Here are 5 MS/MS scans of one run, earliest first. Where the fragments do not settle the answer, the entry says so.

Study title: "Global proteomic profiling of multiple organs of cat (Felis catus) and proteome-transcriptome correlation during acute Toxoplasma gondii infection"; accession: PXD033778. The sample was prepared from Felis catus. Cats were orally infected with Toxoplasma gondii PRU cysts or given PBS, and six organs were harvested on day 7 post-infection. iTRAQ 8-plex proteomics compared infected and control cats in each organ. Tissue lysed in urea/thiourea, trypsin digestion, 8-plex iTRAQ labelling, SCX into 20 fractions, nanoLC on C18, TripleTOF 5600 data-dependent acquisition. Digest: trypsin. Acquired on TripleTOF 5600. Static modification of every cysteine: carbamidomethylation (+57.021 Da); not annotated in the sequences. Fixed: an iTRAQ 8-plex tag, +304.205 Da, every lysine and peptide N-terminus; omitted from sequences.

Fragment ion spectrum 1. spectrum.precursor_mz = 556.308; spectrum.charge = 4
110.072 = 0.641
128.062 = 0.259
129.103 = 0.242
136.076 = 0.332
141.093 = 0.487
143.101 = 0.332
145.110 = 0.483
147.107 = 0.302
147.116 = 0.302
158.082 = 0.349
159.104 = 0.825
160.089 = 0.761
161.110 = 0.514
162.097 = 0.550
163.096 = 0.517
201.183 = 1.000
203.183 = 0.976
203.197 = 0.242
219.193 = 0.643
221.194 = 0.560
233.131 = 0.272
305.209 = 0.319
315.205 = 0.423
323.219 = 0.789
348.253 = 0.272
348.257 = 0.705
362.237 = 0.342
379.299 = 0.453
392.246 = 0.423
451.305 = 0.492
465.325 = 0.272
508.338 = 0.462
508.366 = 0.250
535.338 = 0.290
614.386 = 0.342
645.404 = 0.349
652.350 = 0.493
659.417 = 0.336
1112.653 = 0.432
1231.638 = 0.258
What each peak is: none made
Best candidate: no reliable match
Observed mass: 2221.203 Da

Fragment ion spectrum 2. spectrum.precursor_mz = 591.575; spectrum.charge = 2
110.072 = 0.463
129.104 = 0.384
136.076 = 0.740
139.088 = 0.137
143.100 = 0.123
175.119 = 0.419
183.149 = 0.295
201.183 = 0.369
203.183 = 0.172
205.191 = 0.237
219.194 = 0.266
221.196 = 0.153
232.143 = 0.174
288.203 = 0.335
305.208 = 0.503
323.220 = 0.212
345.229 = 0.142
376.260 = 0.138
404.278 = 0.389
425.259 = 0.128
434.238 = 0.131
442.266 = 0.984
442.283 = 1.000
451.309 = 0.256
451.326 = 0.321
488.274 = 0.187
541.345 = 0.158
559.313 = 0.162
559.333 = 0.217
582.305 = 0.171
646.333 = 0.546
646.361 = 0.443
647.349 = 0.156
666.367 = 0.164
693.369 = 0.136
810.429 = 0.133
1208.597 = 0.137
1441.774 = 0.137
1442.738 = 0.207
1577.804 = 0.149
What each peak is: none made
Best candidate: unidentified
Observed mass: 1181.135 Da

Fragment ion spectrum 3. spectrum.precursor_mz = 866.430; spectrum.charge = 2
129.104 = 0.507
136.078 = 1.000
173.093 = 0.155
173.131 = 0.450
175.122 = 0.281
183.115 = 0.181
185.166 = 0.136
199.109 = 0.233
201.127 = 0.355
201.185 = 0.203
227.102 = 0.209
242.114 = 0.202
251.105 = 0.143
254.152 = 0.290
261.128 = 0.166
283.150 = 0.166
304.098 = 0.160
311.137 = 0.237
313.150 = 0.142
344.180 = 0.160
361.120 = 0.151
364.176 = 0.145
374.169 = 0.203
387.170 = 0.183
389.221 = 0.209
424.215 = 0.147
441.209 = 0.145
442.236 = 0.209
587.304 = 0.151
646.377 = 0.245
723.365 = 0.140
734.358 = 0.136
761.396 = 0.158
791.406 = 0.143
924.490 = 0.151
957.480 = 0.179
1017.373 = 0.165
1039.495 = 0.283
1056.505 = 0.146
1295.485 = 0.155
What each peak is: none made
Best candidate: unassigned
Observed mass: 1730.845 Da

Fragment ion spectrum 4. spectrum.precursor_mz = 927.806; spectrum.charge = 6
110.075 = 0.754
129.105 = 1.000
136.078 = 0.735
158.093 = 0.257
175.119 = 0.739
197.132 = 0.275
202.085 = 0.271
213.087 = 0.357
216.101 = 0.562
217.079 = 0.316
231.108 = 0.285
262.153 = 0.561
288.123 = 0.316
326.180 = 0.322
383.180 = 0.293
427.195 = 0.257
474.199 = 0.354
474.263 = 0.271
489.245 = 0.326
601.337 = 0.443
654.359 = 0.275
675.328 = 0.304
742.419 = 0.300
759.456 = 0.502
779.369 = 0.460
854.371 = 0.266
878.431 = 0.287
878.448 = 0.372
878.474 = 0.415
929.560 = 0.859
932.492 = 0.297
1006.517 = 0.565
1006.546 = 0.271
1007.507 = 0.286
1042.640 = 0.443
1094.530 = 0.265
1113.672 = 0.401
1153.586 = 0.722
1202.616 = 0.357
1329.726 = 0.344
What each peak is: none made
Best candidate: no confident match
Observed mass: 5560.792 Da

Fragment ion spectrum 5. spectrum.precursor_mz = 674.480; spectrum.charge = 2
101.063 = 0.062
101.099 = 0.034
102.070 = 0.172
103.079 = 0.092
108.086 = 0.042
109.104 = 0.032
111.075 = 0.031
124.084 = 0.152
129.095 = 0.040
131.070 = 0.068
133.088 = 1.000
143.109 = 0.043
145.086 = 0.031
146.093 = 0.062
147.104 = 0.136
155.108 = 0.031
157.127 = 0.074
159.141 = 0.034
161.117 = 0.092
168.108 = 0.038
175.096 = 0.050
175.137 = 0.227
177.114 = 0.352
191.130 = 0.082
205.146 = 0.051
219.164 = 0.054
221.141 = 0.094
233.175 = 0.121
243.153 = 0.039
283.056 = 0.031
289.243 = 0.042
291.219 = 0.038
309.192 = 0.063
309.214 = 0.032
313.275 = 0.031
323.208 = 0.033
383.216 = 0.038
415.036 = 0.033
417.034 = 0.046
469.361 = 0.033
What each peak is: none made
Best candidate: no reliable match
Observed mass: 1346.945 Da